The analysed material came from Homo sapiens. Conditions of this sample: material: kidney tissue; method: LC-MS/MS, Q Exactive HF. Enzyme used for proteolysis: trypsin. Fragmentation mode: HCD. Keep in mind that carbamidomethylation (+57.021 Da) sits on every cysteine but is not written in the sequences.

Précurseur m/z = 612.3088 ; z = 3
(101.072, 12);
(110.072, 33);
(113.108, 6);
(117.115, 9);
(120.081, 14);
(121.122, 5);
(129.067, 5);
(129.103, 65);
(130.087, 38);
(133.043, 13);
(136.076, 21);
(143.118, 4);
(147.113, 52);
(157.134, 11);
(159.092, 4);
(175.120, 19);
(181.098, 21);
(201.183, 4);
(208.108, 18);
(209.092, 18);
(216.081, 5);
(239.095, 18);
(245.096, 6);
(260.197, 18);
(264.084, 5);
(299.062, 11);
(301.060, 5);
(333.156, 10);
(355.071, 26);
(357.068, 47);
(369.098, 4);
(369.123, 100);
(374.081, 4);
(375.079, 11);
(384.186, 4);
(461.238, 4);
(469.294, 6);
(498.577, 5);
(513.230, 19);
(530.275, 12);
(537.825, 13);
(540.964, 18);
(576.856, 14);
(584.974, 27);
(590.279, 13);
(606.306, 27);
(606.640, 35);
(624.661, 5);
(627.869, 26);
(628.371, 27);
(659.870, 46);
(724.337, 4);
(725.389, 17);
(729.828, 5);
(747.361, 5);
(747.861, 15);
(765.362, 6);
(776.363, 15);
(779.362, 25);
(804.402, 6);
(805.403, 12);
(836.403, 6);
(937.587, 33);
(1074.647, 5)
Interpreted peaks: 147.113 -> y1 | 260.197 -> y2 | 937.587 -> y8 | 469.294 -> y8 2+ | 1074.647 -> y9 | 537.825 -> y9 2+ | 659.870 -> y11 2+ | 725.389 -> y12 2+ | 805.403 -> y13 2+ | 129.103 -> y1-H2O | 130.087 -> y1-NH3 | 627.869 -> y11-CH4SO 2+ | 208.108 -> b2-H2O | 209.092 -> b2-NH3 | 369.123 -> b3-NH3 | 729.828 -> b12-H2O 2+ | 779.362 -> b13-H2O 2+ | 101.072 -> a1 | 606.306 -> precursor-H2O 3+ | 606.640 -> precursor-NH3 3+ | 245.096 -> internal PM[+15.9949] | 110.072 -> immonium H | 133.043 -> immonium C(cam) | 628.371 -> y11-CH4SO 2+ 13C
Proposed peptides:
#1 QPCMPM[+15.9949]HPDRPLVIK (confident)
Theoretical neutral mass: 1833.9052 Da
Mass error: -0.3 ppm
Protein match: Signal transducer and activator of transcription 3 (STAT3, P40763)
Species: Homo sapiens
Order taken from the database: Q1-P2, P5-M6, P8-V13